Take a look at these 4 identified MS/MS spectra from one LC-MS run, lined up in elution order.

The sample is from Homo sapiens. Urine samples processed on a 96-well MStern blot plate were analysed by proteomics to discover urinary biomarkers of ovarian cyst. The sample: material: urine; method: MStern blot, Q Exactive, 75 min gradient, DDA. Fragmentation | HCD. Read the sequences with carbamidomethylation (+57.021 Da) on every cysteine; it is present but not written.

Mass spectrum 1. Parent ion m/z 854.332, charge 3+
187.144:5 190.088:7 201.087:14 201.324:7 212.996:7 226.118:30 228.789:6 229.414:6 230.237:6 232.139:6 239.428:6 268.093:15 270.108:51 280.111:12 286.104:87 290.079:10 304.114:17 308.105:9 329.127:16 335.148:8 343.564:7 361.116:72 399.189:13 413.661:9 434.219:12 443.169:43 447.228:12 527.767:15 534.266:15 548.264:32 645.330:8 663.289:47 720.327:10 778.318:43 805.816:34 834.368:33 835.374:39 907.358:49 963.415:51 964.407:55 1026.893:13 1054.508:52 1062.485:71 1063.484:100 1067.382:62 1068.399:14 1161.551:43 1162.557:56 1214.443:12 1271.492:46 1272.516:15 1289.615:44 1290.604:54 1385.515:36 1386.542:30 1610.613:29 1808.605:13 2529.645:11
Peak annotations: 335.15 (y2), 434.22 (y3), 548.26 (y4), 663.29 (y5), 778.32 (y6), 907.36 (y7), 1067.38 (y8), 1214.44 (y9), 1271.49 (y10), 1385.52 (y11), 1610.61 (y13), 805.82 (y13++), 1026.89 (y17++), 201.09 (b2), 361.12 (b3), 329.13 (PAC internal), 443.17 (PACN internal)
Best hit: AECFPACNPQNGFCEDDNVCR picked at isotope +1 (good, 90%)
Molecular formula: C102H150N32O38S4 | Intensity explained: 35% | Backbone bonds with an ion: 14 of 20 | Measured neutral mass: 2559.974 Da (M+1 peak) | Order taken from the database: A1-E2, P5-N8, P9-Q10, C20-R21

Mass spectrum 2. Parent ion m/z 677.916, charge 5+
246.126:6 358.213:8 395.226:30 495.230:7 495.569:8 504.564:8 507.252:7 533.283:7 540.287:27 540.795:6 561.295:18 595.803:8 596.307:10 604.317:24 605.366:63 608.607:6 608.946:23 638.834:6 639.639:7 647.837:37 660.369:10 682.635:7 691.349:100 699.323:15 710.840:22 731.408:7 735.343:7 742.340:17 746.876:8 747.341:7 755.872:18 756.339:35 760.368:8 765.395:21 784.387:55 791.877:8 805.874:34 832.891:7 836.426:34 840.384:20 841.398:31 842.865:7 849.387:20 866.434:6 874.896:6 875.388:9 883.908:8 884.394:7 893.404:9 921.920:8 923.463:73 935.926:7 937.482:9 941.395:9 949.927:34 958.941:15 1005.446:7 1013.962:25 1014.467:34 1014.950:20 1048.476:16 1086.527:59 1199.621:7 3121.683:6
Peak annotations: 395.23 (y3), 605.37 (y5), 765.40 (y6), 836.43 (y7), 923.46 (y8), 1086.53 (y9), 1199.62 (y10), 884.39 (y23+++), 937.48 (b9), 756.34 (b13++), 504.56 (b13+++), 805.87 (b14++), 849.39 (b15++), 949.93 (b18++), 1013.96 (b19++), 735.34 (y12-H2O++), 747.34 (b13-H2O++), 840.38 (b15-H2O++), 883.91 (b16-H2O++), 1005.45 (b19-NH3++), 358.21 (PIF internal), 1014.47 (b19++ isotope)
Best hit: LTGLGHRSDHYNCVSSGGQCLYSACPIFTK (good, 90%)
Molecular formula: C144H221N43O46S3 | Intensity explained: 46% | Backbone bonds with an ion: 14 of 29 | Measured neutral mass: 3384.544 Da | Order taken from the database: L1-R7, S8-D9, H10-C13, S16-G18, P26-I27, F28-K30

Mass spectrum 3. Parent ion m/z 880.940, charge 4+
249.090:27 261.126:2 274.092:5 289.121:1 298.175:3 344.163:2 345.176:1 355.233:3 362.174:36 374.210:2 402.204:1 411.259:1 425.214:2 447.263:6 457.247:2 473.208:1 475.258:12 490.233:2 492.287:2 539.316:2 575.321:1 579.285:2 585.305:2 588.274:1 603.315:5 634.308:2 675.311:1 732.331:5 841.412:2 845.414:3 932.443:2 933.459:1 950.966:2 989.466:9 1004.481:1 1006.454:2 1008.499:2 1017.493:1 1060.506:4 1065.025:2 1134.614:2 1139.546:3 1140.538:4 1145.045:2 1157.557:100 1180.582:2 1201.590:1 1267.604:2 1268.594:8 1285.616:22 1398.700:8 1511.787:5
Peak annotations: 425.21 (y3), 588.27 (y4), 675.31 (y5), 732.33 (y6), 845.41 (y7), 932.44 (y8), 989.47 (y9), 1060.51 (y10), 1157.56 (y11), 579.29 (y11++), 1285.62 (y12), 1398.70 (y13), 1511.79 (y14), 1139.55 (y11-H2O), 1140.54 (y11-NH3), 1267.60 (y12-H2O), 1268.59 (y12-NH3), 634.31 (y12-H2O++), 345.18 (SLGS internal), 355.23 (LLQ internal)
Best hit: [+42.0106]-LTSTFLRKNQCETRTMLLQPAGSLGSYSYR (good, 90%)
Molecular formula: C152H246N44O48S2 | Intensity explained: 58% | Backbone bonds with an ion: 12 of 29 | Measured neutral mass: 3519.731 Da | Order taken from the database: L1-M16, S28-R30

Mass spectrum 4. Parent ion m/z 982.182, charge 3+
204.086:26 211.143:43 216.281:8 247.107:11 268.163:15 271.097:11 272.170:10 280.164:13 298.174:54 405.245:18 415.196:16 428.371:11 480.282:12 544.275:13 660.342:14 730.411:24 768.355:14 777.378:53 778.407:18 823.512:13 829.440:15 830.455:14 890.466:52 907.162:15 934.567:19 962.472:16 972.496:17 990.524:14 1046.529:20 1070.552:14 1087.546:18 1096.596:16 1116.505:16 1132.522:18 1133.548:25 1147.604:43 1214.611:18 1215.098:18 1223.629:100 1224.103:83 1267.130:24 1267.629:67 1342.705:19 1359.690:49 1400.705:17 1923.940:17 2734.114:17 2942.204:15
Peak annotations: 777.38 (y6), 890.47 (y7), 1147.60 (y10), 1359.69 (y12), 1923.94 (y17), 962.47 (y17++), 1267.13 (y23++), 298.17 (b3), 972.50 (y8-NH3), 1214.61 (y22-H2O++), 1215.10 (y22-NH3++), 280.16 (b3-H2O), 480.28 (b5-H2O), 211.14 (PL internal), 660.34 (PPTNLH internal), 1267.63 (y23++ isotope)
Best hit: VTPLSPPTNLHLEANPDTGVLTVSWER picked at isotope +1 (good, 90%)
Molecular formula: C131H207N35O42 | Intensity explained: 43% | Backbone bonds with an ion: 7 of 26 | Measured neutral mass: 2943.524 Da (M+1 peak) | Order taken from the database: V1-P3, S5-L10, H11-N15, P16-D17, T18-V20, T22-R27